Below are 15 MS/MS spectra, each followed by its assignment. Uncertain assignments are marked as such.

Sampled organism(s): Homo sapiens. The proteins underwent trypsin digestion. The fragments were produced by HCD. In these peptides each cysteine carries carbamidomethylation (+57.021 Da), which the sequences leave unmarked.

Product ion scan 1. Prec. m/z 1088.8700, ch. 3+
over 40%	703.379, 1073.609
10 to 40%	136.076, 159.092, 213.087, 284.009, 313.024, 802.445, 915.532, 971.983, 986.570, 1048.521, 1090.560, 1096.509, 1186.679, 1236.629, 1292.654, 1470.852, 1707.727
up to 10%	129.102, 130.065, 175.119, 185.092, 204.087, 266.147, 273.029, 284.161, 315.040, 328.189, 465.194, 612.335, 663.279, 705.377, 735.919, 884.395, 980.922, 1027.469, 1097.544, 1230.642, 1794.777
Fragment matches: 703.379: y7; 802.445: y8; 915.532: y9; 986.570: y10; 1073.609: y11; 1186.679: y12; 1292.654: y25^2; 1096.509: b19^2; 129.102: y1-H2O; 663.279: b5-H2O; 185.092: int. SP; 213.087: int. PD; 266.147: int. VSP-H2O; 284.161: int. VSP; 136.076: imm Y; 159.092: imm W
Peptide matches:
1. WTEYTPDPN[+0.9840]HGFYVSPSVLSALVPSMVAAK (toss-up)

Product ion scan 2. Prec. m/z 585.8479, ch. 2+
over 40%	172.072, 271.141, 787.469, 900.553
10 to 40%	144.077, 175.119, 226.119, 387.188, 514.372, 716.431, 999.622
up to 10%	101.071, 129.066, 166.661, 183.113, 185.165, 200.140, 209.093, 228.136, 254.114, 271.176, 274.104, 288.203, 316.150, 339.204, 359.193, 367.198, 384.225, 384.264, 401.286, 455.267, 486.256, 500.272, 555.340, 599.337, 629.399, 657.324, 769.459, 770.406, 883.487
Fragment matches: 175.119: y1; 288.203: y2; 401.286: y3; 514.372: y4; 629.399: y5; 716.431: y6; 787.469: y7; 900.553: y8; 999.622: y9; 172.072: b1; 271.141: b2; 384.225: b3; 455.267: b4; 657.324: b6; 770.406: b7; 883.487: b8; 271.176: y2-NH3; 384.264: y3-NH3; 769.459: y7-H2O; 254.114: b2-NH3; 367.198: b3-NH3; 144.077: a1; 274.104: int. ASD; 316.150: int. SDL; 387.188: int. IASD; 101.071: imm Q
Peptide matches:
1. [+43.0058]-QVIASDLIIR (near certain)
Explained intensity: 87%

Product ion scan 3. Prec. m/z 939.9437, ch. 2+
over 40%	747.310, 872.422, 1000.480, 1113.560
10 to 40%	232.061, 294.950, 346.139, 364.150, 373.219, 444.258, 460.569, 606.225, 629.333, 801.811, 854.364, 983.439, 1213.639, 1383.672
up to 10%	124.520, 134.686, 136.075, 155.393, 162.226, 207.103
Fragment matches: 373.219: y3; 444.258: y4; 629.333: y6; 872.422: y9; 1000.480: y10; 1113.560: y11; 364.150: b3; 983.439: y10-NH3; 346.139: b3-H2O; 747.310: b7-H2O; 136.075: imm Y
Peptide matches:
1. EAYMGNVLQGGEGQAPTR via the M+1 peak (very likely)
Explained intensity: 73%

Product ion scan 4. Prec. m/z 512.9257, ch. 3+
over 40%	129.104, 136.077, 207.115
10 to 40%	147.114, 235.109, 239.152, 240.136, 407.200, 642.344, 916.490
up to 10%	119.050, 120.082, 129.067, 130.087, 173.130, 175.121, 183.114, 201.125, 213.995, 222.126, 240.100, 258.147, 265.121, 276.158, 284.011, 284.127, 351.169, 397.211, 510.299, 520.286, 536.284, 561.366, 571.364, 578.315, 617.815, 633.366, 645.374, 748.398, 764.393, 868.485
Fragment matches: 147.114: y1; 276.158: y2; 407.200: y3; 520.286: y4; 633.366: y5; 748.398: y6; 916.490: y8; 235.109: b2; 129.104: y1-H2O; 130.087: y1-NH3; 258.147: y2-H2O; 578.315: y10-H2O^2; 207.115: a2; 284.127: int. PAD; 397.211: int. PADL; 510.299: int. PADLL; 136.077: imm Y
Peptide matches:
1. AYEQ[+0.9840]KPADLLMEK (likely)
2. AYEQKPADLLMEK via the M+1 peak (long shot)
Either deamidation, or the instrument picked a heavier isotope.

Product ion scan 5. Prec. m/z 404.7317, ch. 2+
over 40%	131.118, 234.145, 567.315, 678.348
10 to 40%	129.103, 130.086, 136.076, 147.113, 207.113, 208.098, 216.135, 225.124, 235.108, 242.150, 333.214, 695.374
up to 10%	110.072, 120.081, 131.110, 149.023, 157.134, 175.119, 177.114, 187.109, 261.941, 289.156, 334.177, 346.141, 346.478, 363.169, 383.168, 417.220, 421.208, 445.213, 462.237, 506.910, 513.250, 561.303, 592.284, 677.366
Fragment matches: 147.113: y1; 234.145: y2; 333.214: y3; 567.315: y5; 695.374: y6; 242.150: b2; 129.103: y1-H2O; 130.086: y1-NH3; 216.135: y2-H2O; 677.366: y6-H2O; 678.348: y6-NH3; 225.124: b2-NH3; 187.109: int. VS; 207.113: int. YA-CO; 235.108: int. YA; 334.177: int. YAV; 363.169: int. QYA; 421.208: int. YAVS; 462.237: int. QYAV; 136.076: imm Y
Peptide matches:
1. LQYAVSK (near certain)
Explained intensity: 79%

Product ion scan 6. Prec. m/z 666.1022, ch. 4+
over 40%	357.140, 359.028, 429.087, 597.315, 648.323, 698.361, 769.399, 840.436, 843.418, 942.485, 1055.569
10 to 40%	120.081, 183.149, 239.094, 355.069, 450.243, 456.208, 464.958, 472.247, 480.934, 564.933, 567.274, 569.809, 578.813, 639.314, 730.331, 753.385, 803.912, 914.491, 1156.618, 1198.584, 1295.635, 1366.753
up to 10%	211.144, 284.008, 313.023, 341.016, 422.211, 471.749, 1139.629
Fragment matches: 450.243: y3; 597.315: y4; 698.361: y5; 769.399: y6; 840.436: y7; 1198.584: y11; 1295.635: y12; 648.323: y12^2; 753.385: y14^2; 803.912: y15^2; 472.247: b4; 730.331: b6; 843.418: b7; 422.211: b7^2; 942.485: b8; 471.749: b8^2; 1055.569: b9; 1156.618: b10; 578.813: b10^2; 1366.753: b12; 639.314: y12-H2O^2; 569.809: b10-H2O^2; 914.491: a8; 183.149: int. PL-CO; 211.144: int. PL; 357.140: int. PSGD; 456.208: int. PSGDV; 567.274: int. PLPSGD; 120.081: imm F
Peptide matches:
1. DSLREELVITPLPSGDVAATFQFR (near certain)
Explained intensity: 74%

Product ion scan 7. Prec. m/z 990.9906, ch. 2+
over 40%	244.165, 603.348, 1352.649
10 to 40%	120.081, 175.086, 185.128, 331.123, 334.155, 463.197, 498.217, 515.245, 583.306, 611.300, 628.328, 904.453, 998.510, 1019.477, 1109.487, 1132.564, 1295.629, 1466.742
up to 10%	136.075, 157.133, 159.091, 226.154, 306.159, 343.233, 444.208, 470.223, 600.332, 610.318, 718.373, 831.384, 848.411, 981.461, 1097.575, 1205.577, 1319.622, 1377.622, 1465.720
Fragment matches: 244.165: y2; 343.233: y3; 603.348: y5; 718.373: y6; 904.453: y7; 1019.477: y8; 1132.564: y9; 1295.629: y10; 1352.649: y11; 1465.720: y12; 185.128: b2; 515.245: b5; 628.328: b6; 848.411: b8; 1377.622: b12; 226.154: y2-H2O; 498.217: b5-NH3; 610.318: b6-H2O; 611.300: b6-NH3; 831.384: b8-NH3; 157.133: a2; 600.332: a6; 331.123: int. TDN; 444.208: int. TDNI; 136.075: imm Y; 159.091: imm W
Peptide matches:
1. LATDNIGYIDWDPYVPK via the M+1 peak (very likely)
Explained intensity: 76%

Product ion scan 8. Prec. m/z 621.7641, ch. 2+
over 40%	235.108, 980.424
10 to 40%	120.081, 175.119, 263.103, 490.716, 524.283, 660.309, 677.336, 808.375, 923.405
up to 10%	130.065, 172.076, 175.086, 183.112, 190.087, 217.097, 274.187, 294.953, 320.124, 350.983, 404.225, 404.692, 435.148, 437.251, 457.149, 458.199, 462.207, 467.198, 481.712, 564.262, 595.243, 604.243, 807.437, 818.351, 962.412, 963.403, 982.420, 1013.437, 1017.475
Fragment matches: 175.119: y1; 274.187: y2; 437.251: y3; 524.283: y4; 808.375: y6; 404.692: y6^2; 923.405: y7; 462.207: y7^2; 980.424: y8; 490.716: y8^2; 263.103: b2; 320.124: b3; 435.148: b4; 962.412: y8-H2O; 963.403: y8-NH3; 481.712: y8-H2O^2; 235.108: a2; 457.149: int. GDM[+15.9949]H; 120.081: imm F
Peptide matches:
1. DFGDM[+15.9949]HSYVR (very likely)
2. DFGDMH[+15.9949]SYVR (long shot)
The fragments leave the site open.
Explained intensity: 76%

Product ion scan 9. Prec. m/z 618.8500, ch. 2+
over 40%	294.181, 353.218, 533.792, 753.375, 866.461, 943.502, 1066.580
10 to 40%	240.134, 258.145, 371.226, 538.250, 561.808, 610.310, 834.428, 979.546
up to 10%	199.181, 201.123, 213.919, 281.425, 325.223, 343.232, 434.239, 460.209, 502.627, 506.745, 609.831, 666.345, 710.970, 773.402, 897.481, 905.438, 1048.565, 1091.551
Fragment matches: 294.181: y2; 538.250: y4; 666.345: y5; 753.375: y6; 866.461: y7; 979.546: y8; 1066.580: y9; 533.792: y9^2; 258.145: b3; 371.226: b4; 943.502: b9; 1048.565: y9-H2O; 240.134: b3-H2O; 353.218: b4-H2O; 343.232: a4; 201.123: int. LS
Peptide matches:
1. GLSLISKEDFK (very likely)
Explained intensity: 82%

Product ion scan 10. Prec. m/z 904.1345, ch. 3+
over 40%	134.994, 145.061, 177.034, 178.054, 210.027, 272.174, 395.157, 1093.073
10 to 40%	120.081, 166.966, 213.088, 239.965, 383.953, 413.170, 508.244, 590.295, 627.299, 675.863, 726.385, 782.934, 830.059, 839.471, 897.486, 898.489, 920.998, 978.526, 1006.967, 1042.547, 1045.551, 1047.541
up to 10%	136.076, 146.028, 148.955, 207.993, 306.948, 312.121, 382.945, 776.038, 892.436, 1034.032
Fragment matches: 272.174: y2; 675.863: y11^2; 726.385: y12^2; 782.934: y13^2; 839.471: y14^2; 920.998: y15^2; 978.526: y16^2; 1042.547: y17^2; 1093.073: y18^2; 312.121: b3; 413.170: b4; 627.299: b6; 1034.032: y17-NH3^2; 395.157: b4-H2O; 508.244: b5-H2O; 120.081: imm F; 136.076: imm Y
Peptide matches:
1. [-17.0265]-QAETLTQDYIITPHALPMFREPR (near certain)
Explained intensity: 45%

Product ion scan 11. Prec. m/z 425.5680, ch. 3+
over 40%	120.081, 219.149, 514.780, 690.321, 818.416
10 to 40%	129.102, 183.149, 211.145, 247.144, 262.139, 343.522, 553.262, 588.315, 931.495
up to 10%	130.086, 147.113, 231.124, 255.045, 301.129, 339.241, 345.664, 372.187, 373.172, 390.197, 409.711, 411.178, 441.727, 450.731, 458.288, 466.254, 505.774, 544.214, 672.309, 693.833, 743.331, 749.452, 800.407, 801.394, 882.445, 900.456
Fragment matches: 147.113: y1; 262.139: y2; 390.197: y3; 553.262: y4; 690.321: y5; 345.664: y5^2; 818.416: y6; 409.711: y6^2; 931.495: y7; 466.254: y7^2; 514.780: y8^2; 343.522: y8^3; 588.315: y9^2; 247.144: b2; 129.102: y1-H2O; 130.086: y1-NH3; 372.187: y3-H2O; 373.172: y3-NH3; 672.309: y5-H2O; 800.407: y6-H2O; 801.394: y6-NH3; 505.774: y8-H2O^2; 219.149: a2; 183.149: int. PI-CO; 211.145: int. PI; 301.129: int. HY; 339.241: int. PIK; 544.214: int. HYQD; 120.081: imm F
Peptide matches:
1. VFPIKHYQDK (near certain)
Explained intensity: 92%

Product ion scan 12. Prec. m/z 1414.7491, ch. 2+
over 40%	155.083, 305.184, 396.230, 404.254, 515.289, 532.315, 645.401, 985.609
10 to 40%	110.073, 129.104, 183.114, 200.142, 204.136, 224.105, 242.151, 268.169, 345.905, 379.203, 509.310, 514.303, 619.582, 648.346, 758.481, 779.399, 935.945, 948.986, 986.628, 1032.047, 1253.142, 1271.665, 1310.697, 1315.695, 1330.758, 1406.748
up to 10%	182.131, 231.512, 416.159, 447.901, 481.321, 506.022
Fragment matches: 204.136: y2; 305.184: y3; 404.254: y4; 532.315: y5; 645.401: y6; 758.481: y7; 985.609: y9; 1330.758: y12; 129.104: y1-H2O; 514.303: y5-H2O; 515.289: y5-NH3; 183.114: b2-H2O; 155.083: int. PG; 242.151: int. LQ; 268.169: int. PGL; 396.230: int. PGLQ; 416.159: int. HYD; 509.310: int. PGLQL; 110.073: imm H
Peptide matches:
1. ISSPGLQLWTHYDVMDNLLIQVTGK (very likely)
Explained intensity: 74%

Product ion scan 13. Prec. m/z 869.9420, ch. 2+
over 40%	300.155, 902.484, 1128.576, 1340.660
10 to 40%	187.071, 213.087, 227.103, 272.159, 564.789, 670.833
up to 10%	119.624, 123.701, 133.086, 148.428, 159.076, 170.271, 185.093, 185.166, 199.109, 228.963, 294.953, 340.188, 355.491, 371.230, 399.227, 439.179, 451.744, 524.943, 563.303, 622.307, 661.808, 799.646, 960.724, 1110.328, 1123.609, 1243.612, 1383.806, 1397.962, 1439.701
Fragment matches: 563.303: y5; 902.484: y8; 451.744: y8^2; 1128.576: y10; 564.789: y10^2; 1243.612: y11; 622.307: y11^2; 1340.660: y12; 670.833: y12^2; 187.071: b2; 300.155: b3; 399.227: b4; 159.076: a2; 272.159: a3; 371.230: a4; 185.093: int. PD-CO; 199.109: int. PE-CO; 213.087: int. PD; 227.103: int. PE; 340.188: int. PEL
Peptide matches:
1. GELVPDPEPELIDSTK (very likely)
Explained intensity: 85%

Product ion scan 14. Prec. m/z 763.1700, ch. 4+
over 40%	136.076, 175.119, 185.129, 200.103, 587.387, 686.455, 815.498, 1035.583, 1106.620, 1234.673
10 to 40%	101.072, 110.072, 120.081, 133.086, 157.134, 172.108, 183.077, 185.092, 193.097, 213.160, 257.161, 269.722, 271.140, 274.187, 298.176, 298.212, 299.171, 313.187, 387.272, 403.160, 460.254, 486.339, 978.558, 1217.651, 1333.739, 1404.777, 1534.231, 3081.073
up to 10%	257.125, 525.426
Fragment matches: 175.119: y1; 274.187: y2; 387.272: y3; 486.339: y4; 587.387: y5; 686.455: y6; 815.498: y7; 978.558: y8; 1035.583: y9; 1106.620: y10; 1234.673: y11; 1333.739: y12; 1404.777: y13; 185.129: b2; 298.212: b3; 257.161: y2-NH3; 1217.651: y11-NH3; 157.134: a2; 172.108: int. AQ-CO; 200.103: int. AQ; 213.160: int. VL; 257.125: int. QAG; 271.140: int. AQA; 299.171: int. QAV; 313.187: int. LAQ; 101.072: imm Q; 120.081: imm F; 136.076: imm Y
Peptide matches:
1. IAIFGATGQ[+0.9840]TGLTTLAQAVQAGYEVTVLVR (toss-up)
2. IAIFGATGQTGLTTLAQ[+0.9840]AVQAGYEVTVLVR (long shot)
3. IAIFGATGQTGLTTLAQAVQAGYEVTVLVR via the M+1 peak (long shot)

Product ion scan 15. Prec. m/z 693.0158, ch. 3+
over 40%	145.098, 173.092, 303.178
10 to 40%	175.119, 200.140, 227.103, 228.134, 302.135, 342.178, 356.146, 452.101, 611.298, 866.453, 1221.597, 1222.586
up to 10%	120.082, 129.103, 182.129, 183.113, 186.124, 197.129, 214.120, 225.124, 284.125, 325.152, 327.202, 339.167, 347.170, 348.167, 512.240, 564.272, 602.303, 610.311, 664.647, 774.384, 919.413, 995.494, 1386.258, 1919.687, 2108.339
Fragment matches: 175.119: y1; 303.178: y2; 866.453: y7; 995.494: y8; 1221.597: y10; 611.298: y10^2; 173.092: b2; 302.135: b3; 284.125: b3-H2O; 512.240: b5-NH3; 145.098: a2; 186.124: int. NV-CO; 197.129: int. VP; 200.140: int. LN-CO; 214.120: int. NV; 227.103: int. PE; 228.134: int. LN; 327.202: int. LNV; 342.178: int. NVQ; 356.146: int. PEE
Peptide matches:
1. TAELNVQVPEEPTHLDQR via the M+1 peak (likely)
2. TAELN[+0.9840]VQVPEEPTHLDQR (long shot)
Either deamidation, or the instrument picked a heavier isotope.